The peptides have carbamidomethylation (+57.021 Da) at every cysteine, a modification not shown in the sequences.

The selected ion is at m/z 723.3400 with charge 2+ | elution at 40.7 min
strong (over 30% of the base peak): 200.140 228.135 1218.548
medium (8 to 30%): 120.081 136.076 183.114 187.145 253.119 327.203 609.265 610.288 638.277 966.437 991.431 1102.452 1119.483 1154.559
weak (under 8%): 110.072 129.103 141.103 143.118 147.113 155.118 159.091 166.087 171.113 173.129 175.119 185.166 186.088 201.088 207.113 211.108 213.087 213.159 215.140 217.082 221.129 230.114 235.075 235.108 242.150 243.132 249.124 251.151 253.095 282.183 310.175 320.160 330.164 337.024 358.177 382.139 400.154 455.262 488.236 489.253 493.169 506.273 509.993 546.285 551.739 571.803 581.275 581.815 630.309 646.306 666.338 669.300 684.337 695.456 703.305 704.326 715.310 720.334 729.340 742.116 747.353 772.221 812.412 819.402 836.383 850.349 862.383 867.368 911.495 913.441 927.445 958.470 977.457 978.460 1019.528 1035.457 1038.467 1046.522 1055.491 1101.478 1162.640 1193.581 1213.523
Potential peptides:
- NIVQEDHPIM[Oxidation]SF, 99%
Modified residues: oxidation on M10
Chemical formula: C63H96N16O21S
Calculated mass: 1444.6657 Da
Error: -0.2 ppm
Intensity explained: 59%
Protein match: WD repeat-containing protein 26 (WDR26, Q9H7D7)
Location: 521-532
Organism: Homo sapiens
Measured neutral mass: 1444.665 Da
Residues whose order the peaks leave open: N1-I2, P8-I9
Explained peaks:
m/z 110.072: immonium H
m/z 120.081: immonium F
m/z 166.087: y1
m/z 185.166: internal IV-CO
m/z 200.140: a2
m/z 211.108: b2-NH3
m/z 213.159: internal IV
m/z 228.135: b2
m/z 235.075: internal M[Oxidation]S
m/z 235.108: y2-H2O
m/z 253.095: internal DH
m/z 253.119: y2
m/z 310.175: b3-NH3
m/z 327.203: b3
m/z 382.139: y3-H2O
m/z 400.154: y3
m/z 455.262: b4
m/z 551.739: y9-NH3 2+
m/z 610.288: y5
m/z 729.340: y6-H2O
m/z 747.353: y6
m/z 836.383: b7
m/z 862.383: y7
m/z 991.431: y8
m/z 1046.522: b9
m/z 1101.478: y9-H2O
m/z 1102.452: y9-NH3
m/z 1119.483: y9
m/z 1193.581: b10
m/z 1218.548: y10

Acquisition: The sample material stems from Homo sapiens. Peptides were fragmented with HCD.